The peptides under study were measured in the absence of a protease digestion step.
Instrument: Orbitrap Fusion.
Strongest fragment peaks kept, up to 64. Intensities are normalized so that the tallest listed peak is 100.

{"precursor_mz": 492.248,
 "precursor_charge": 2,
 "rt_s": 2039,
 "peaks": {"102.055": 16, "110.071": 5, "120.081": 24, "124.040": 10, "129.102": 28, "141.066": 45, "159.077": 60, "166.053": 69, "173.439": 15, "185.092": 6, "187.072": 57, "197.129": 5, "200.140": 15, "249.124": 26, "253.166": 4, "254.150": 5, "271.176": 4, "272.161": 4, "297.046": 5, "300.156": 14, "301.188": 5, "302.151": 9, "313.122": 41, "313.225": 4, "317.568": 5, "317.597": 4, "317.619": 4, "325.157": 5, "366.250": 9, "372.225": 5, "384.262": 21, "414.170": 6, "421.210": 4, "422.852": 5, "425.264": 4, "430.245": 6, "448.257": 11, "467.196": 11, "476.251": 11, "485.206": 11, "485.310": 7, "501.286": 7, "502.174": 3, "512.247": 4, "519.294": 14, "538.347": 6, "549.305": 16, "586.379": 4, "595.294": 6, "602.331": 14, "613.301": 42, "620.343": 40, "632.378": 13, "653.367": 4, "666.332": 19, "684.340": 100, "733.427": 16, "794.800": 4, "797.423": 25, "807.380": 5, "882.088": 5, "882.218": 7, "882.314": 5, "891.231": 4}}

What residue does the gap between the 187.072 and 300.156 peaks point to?
A gap of 113.084 fits leucine or isoleucine (L/I), residue mass 113.084.

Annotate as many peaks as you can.
102.06 = immonium E, 120.08 = immonium F, 159.08 = a2, 166.05 = y1, 187.07 = b2, 200.14 = internal AK, 249.12 = y2-CH4SO, 271.18 = internal AKA, 272.16 = a3, 300.16 = b3, 301.19 = internal KAT, 313.12 = y2, 313.23 = internal IAK, 372.23 = internal AKAT, 384.26 = internal IAKA, 414.17 = y3, 421.21 = y4-CH4SO, 448.26 = internal KATF, 467.20 = y4-H2O, 485.21 = y4, 549.31 = y5-CH4SO, 595.29 = y5-H2O, 613.30 = y5, 620.34 = y6-CH4SO, 653.37 = b7-H2O, 666.33 = y6-H2O, 684.34 = y6, 733.43 = y7-CH4SO, 797.42 = y7

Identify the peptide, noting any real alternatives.
GEIAKATFM(ox)
Match confidence: very strong, 99%